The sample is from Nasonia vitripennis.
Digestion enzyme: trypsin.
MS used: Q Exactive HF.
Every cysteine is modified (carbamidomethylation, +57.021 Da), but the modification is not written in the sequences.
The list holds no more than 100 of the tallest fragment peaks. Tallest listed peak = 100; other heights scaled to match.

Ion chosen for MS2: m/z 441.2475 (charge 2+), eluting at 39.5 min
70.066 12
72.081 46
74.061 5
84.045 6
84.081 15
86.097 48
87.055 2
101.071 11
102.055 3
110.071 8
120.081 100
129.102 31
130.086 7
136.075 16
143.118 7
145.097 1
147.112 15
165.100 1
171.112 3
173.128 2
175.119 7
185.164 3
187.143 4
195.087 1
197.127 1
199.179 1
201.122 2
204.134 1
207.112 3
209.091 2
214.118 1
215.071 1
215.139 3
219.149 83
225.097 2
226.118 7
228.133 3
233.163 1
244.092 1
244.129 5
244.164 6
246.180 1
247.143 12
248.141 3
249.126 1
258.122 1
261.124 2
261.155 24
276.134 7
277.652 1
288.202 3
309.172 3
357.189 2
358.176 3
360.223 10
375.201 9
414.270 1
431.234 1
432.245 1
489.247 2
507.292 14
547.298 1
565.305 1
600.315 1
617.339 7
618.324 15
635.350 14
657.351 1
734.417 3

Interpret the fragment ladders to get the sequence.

Precursor m/z = 441.2475, charge = 2+, neutral mass = 880.480 Da.

y series | from C-terminus | start H2O + H+ (19.018):
y1 147.112: +128.094 = K
y2 261.155: +114.043 = N
y3 360.223: +99.068 = V
y4 507.292: +147.069 = F
y5 635.350: +128.058 = Q
y6 734.417: +99.067 = V
MH+ - last y ion: 147.07 = F

Series: b; read from: N-terminus; start: a proton (1.007):
b2 247.143: +246.136 = tentatively F + V, order unknown
b3 375.201: +128.058 = Q

The matching peptide is FVQFVNK; 880.481 Da is its calculated mass.

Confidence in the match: 0.99
Peak assignments: 72.081 = immonium V, 84.045 = immonium Q-NH3, 84.081 = immonium K-NH3, 87.055 = immonium N, 101.071 = immonium Q, 120.081 = immonium F, 129.102 = y(1)-H2O, 130.086 = y(1)-NH3, 147.112 = y(1), 214.118 = int. VN, 219.149 = a(2), 228.133 = int. VQ, 244.129 = y(2)-NH3, 247.143 = b(2), 248.141 = int. QF-CO, 261.155 = y(2), 276.134 = int. QF, 357.189 = b(3)-H2O, 358.176 = b(3)-NH3, 360.223 = y(3), 375.201 = b(3), 432.245 = p-H2O²⁺, 489.247 = int. QFVN, 507.292 = y(4), 618.324 = y(5)-NH3, 635.350 = y(5), 734.417 = y(6)